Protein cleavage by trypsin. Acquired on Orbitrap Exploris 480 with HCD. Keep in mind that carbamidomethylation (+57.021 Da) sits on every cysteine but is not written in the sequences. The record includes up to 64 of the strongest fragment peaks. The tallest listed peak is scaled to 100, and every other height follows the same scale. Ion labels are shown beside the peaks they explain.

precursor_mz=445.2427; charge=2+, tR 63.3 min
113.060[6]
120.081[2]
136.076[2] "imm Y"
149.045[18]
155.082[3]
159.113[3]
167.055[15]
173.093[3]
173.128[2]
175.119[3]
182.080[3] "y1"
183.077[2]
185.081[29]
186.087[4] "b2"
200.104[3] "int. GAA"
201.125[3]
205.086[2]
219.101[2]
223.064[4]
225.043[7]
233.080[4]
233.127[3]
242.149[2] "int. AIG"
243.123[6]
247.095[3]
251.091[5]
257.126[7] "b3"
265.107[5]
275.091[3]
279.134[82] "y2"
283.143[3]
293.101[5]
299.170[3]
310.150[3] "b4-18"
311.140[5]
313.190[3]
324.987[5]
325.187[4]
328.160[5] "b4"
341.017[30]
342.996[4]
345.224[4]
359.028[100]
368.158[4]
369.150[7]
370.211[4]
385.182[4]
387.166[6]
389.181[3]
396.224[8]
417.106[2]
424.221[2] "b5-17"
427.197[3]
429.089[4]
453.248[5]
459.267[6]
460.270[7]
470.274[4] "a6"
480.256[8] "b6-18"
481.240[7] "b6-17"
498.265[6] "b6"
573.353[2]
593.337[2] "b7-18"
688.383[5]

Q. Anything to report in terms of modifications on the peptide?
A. No.

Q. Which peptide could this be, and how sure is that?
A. QGAAIGIPY
Reliability: very strong

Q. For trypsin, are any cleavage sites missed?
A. None were missed.

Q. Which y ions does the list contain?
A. y1 and y2.